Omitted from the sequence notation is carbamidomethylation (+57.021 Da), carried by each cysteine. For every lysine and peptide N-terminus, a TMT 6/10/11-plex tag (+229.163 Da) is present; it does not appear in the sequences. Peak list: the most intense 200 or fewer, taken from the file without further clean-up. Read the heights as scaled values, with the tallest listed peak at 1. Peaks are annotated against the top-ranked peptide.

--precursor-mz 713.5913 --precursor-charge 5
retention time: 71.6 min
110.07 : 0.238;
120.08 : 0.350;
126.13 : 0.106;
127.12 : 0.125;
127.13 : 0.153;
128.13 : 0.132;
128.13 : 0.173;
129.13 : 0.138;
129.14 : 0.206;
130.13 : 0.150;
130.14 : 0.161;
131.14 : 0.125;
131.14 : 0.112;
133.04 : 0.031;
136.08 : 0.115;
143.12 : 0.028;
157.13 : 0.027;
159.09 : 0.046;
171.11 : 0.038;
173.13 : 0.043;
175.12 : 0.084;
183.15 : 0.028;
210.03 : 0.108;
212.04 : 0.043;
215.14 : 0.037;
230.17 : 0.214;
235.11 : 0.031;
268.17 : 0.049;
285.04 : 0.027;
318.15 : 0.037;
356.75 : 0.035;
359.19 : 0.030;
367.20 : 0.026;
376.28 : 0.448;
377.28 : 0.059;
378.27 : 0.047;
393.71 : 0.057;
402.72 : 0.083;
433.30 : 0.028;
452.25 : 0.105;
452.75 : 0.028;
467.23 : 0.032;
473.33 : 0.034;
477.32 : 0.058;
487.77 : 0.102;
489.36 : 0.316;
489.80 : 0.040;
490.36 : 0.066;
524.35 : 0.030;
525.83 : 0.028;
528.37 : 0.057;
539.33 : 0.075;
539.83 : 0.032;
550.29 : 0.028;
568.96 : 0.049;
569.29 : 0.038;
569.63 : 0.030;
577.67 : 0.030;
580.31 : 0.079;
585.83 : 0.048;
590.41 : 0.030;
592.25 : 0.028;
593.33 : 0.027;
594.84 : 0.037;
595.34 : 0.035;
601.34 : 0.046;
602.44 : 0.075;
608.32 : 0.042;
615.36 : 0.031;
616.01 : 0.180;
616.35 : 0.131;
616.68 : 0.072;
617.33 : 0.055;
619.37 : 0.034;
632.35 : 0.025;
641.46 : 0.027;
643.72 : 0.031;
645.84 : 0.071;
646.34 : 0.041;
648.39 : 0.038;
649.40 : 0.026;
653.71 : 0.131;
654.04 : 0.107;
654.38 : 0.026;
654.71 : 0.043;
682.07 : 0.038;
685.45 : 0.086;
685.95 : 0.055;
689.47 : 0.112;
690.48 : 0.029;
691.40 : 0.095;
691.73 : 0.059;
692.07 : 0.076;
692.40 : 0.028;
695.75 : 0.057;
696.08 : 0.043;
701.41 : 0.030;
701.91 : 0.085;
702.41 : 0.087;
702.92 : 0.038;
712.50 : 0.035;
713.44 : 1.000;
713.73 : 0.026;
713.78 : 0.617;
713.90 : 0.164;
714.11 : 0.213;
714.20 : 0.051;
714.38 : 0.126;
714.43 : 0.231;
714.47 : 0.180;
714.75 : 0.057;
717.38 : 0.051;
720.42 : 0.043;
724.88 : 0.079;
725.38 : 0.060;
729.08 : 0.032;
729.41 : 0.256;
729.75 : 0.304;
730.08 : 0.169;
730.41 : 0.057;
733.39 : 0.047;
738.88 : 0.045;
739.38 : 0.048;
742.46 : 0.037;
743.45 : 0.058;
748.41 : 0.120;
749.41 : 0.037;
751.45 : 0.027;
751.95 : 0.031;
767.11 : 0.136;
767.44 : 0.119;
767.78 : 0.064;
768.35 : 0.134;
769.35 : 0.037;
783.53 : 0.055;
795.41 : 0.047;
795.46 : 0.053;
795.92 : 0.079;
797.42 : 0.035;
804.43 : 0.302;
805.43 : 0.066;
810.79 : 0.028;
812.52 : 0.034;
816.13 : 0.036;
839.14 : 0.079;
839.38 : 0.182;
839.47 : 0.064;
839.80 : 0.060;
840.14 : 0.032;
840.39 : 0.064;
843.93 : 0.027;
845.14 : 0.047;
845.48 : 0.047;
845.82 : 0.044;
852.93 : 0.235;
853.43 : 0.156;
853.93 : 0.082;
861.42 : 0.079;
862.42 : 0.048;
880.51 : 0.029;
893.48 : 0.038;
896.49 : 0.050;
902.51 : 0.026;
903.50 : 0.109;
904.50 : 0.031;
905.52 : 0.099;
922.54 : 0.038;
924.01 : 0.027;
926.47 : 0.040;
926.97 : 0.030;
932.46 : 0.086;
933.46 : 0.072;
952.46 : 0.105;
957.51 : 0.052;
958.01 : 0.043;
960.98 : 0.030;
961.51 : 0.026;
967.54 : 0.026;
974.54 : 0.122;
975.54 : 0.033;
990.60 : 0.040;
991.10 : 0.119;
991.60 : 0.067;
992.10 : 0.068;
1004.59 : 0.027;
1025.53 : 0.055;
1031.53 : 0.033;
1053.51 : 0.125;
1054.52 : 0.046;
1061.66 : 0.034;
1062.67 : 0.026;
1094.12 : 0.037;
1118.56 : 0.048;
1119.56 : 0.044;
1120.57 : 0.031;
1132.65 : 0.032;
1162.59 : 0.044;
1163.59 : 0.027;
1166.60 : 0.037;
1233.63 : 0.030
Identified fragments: y1 (175.12) | y3 (467.23) | y4 (580.31) | y5²⁺ (359.19) | y7 (861.42) | y8 (932.46) | y9 (1031.53) | y10 (1118.56) | b8³⁺ (539.33) | b9³⁺ (577.67) | b10³⁺ (616.01) | b11³⁺ (653.71) | b12³⁺ (691.40) | b13³⁺ (729.41) | b14³⁺ (767.11) | b15³⁺ (816.13) | b16³⁺ (845.14) | immonium H (110.07) | immonium F (120.08) | immonium Y (136.08) | tag ion (230.17) | tag reporter (126.13) | tag reporter (127.12) | tag reporter (127.13) | tag reporter (128.13) | tag reporter (128.13) | tag reporter (129.13) | tag reporter (129.14) | tag reporter (130.13) | tag reporter (130.14) | tag reporter (131.14) | tag reporter (131.14) | b10³⁺ iso1 (616.35) | b10³⁺ iso2 (616.68) | b11³⁺ iso1 (654.04) | b11³⁺ iso2 (654.38) | b11³⁺ iso3 (654.71) | b12³⁺ iso1 (691.73) | b12³⁺ iso2 (692.07) | b12³⁺ iso3 (692.40) | b13³⁺ iso1 (729.75) | b13³⁺ iso2 (730.08) | b13³⁺ iso3 (730.41) | b14³⁺ iso1 (767.44) | b14³⁺ iso2 (767.78) | b16³⁺ iso1 (845.48) | b16³⁺ iso2 (845.82) | y7 iso1 (862.42) | y8 iso1 (933.46) | y10 iso1 (1119.56) | y10 iso2 (1120.57)
Interpretation: AEEVKQDKDDIINIFSVASGHLYER, probability 0.99
PTMs: only the fixed ones
Molecular formula: C150[13C]12H258N37[15N]3O49
Precursor mass error: -1.1 ppm
Matched intensity: 34%
Cleavages seen: 15 of 24
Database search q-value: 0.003
Source protein: UDP-glucose:glycoprotein glucosyltransferase 1 (Uggt1, Q6P5E4)
Neutral mass: 3562.920 Da
Residues whose order the peaks leave open: A1-K8, S19-G20, Y23-E24

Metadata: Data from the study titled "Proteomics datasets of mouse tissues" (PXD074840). Taxonomy: Mus musculus. Recorded for this sample: strain: C57BL/6N; sex: male and female mixed in TMT set. Peptides were produced with trypsin as the protease. Fragmentation was carried out by HCD, with Orbitrap Exploris 240 as the instrument.